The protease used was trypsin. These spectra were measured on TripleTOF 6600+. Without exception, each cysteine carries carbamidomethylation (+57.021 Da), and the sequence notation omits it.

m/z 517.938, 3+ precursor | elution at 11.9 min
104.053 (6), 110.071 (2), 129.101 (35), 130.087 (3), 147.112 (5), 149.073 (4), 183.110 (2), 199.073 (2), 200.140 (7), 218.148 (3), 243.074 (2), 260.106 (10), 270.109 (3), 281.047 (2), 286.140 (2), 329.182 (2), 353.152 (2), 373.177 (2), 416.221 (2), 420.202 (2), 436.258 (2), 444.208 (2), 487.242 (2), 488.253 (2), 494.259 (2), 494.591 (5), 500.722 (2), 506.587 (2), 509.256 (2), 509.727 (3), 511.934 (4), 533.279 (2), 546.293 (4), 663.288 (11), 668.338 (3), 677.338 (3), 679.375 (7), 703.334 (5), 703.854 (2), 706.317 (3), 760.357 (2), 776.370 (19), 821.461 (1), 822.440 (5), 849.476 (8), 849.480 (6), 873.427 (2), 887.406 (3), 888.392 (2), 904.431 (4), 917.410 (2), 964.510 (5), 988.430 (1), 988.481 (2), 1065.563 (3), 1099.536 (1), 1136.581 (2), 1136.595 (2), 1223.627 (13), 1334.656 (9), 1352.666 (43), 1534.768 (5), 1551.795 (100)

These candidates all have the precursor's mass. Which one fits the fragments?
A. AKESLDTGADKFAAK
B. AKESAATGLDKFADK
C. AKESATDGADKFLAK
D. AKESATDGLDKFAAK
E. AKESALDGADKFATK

Pick D, AKESATDGLDKFAAK.

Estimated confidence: 99%
Fragment assignments: 147.112 y1, 218.148 y2, 436.258 y4, 679.375 y6, 849.480 y8, 964.510 y9, 1065.563 y10, 533.279 y10²⁺, 1136.595 y11, 1223.627 y12, 1352.666 y13, 494.259 y14³⁺, 200.140 b2, 329.182 b3, 416.221 b4, 487.242 b5, 703.334 b7, 760.357 b8, 873.427 b9, 1334.656 b13, 129.101 y1-H2O, 130.087 y1-NH3, 668.338 y13-NH3²⁺, 183.110 b2-NH3, 286.140 b6-NH3²⁺, 1099.536 b11-NH3, 511.934 parent-H2O³⁺, 1551.795 parent